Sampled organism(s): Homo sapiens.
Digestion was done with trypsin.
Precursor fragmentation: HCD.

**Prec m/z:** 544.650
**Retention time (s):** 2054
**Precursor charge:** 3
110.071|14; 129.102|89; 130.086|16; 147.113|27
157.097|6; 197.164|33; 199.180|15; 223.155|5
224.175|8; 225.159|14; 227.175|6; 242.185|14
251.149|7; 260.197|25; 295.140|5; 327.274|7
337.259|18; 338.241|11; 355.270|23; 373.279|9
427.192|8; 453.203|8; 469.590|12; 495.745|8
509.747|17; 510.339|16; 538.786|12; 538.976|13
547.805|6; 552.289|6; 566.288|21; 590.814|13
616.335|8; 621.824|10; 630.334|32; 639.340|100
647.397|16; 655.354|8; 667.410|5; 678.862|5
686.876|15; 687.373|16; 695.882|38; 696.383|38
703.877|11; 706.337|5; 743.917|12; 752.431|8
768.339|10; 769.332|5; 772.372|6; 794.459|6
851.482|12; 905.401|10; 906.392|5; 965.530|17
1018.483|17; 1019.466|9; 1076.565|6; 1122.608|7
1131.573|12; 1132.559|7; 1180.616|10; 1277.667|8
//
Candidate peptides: {"KLLPSQNGFHHILK": "secure, 99%"}
Modified residues: none
Chemical formula: C76H122N22O18
Theoretical neutral mass: 1630.9307 Da
Bond coverage: 11 of 13
Source protein: Natural killer cell receptor 2B4 (CD244, Q9BZW8)
Location: 55-68
Protein's organism: Homo sapiens
Observed mass: 1630.928 Da
Order not shown by the fragments: K1-L2, S5-Q6
Fragment ions: y11^2 = 639.340 | y1-H2O = 129.102 | y12^2 13C = 696.383 | y12^2 = 695.882 | b11^2 = 630.334 | y1 = 147.113 | y2 = 260.197 | b3 = 355.270 | b3-H2O = 337.259 | y8 = 965.530 | y12-NH3^2 = 687.373 | y1-NH3 = 130.086 | y5 = 647.397 | y4 = 510.339 | int. LL-CO = 199.180 | b12^2 = 686.876 | b2 = 242.185 | imm(H) = 110.071 | b2-NH3 = 225.159 | y10^2 = 590.814 | parent-NH3^3 = 538.976 | y7 = 851.482 | y9-NH3^2 = 538.786 | y13-NH3^2 = 743.917 | b3-NH3 = 338.241 | y10 = 1180.616 | b11-NH3^2 = 621.824 | y3 = 373.279 | b2-H2O = 224.175 | y11 = 1277.667 | int. PSQN = 427.192 | a3 = 327.274 | int. HI = 251.149 | b10 = 1122.608 | y6 = 794.459 | y9-NH3 = 1076.565 | int. LL = 227.175 | b6 = 667.410 | int. HI-CO = 223.155